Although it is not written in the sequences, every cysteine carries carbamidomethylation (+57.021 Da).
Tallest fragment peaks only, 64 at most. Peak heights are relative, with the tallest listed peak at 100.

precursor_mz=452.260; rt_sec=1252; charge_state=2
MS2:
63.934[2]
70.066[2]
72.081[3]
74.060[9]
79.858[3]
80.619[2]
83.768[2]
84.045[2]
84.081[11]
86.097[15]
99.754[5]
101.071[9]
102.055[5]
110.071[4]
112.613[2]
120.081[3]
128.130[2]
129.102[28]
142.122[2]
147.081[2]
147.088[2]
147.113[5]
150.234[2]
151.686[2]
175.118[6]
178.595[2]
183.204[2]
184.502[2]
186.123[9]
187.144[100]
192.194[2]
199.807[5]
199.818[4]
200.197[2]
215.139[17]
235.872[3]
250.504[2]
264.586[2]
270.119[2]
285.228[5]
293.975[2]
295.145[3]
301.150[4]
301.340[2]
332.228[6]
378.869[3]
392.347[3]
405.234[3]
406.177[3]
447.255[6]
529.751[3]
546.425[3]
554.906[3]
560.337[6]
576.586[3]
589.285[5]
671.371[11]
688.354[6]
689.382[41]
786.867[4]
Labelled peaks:
- y1, 147.11
- y3, 332.23
- y4, 447.26
- y5, 560.34
- y6, 689.38
- b2, 215.14
- y1-H2O, 129.10
- y6-H2O, 671.37
- a1, 74.06
- a2, 187.14
- int GK, 186.12
- int DGK, 301.15
- immonium E-H2O, 84.05
- immonium K-NH3, 84.08
- immonium L/I, 86.10
- immonium E, 102.06
First choice: TIEIDGKK
Est. probability: 0.99
Other candidates: -
Modifications: none
Elemental formula: C39H70N10O14
Calculated mass: 902.5073 Da
Intensity explained: 67%
Bond coverage: 5 of 7
From protein: Ras-related protein Rab-13 (G4LXZ3)
Location: 55-62
Precursor neutral mass: 902.505 Da

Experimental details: The material is from Schistosoma mansoni. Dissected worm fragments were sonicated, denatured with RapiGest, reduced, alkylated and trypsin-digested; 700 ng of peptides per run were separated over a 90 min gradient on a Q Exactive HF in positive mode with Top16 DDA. Sample conditions: material: esophageal fragment of adult worm; time: adult, 45 days after mouse infection. The enzyme used for digestion was trypsin. Spectrometer: Q Exactive HF.